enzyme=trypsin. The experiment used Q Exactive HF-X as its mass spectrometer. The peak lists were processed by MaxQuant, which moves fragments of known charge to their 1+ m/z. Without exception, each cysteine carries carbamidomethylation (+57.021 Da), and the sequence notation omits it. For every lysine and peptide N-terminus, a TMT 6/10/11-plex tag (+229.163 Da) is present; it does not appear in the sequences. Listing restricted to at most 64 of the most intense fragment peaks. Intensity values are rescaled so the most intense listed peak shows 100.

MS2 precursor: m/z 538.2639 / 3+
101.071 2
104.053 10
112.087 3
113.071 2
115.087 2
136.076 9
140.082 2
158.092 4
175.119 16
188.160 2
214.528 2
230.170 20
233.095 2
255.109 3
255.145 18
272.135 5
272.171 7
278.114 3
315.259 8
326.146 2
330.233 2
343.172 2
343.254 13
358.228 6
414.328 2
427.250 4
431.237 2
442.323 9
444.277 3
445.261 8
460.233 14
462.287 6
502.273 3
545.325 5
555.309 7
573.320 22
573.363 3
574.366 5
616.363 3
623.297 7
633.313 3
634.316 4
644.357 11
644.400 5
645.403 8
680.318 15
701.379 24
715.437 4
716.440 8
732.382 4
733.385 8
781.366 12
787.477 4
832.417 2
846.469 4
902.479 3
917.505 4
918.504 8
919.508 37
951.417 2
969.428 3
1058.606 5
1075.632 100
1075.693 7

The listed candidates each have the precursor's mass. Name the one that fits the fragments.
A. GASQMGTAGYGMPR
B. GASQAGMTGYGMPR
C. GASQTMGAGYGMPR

B, peptide GASQAGMTGYGMPR.

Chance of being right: 0.99
Annotation: Imm-Q at 101.071 | Imm-M at 104.053 | Imm-R-NH3 at 112.087 | Imm-Y at 136.076 | y1-NH3 at 158.092 | y1 at 175.119 | cleaved tag at 230.170 | y2-NH3 at 255.145 | y2 at 272.171 | internal-GYG at 278.114 | a2 at 330.233 | b2 at 358.228 | b3-H2O at 427.250 | b3 at 445.261 | y4 at 460.233 | a4 at 545.325 | b4-H2O at 555.309 | b4 at 573.320 | a5 at 616.363 | y5 at 623.297 | b5 at 644.357 | y6 at 680.318 | b6 at 701.379 | y7 at 781.366 | b7 at 832.417 | y9-H2O at 951.417 | y9 at 969.428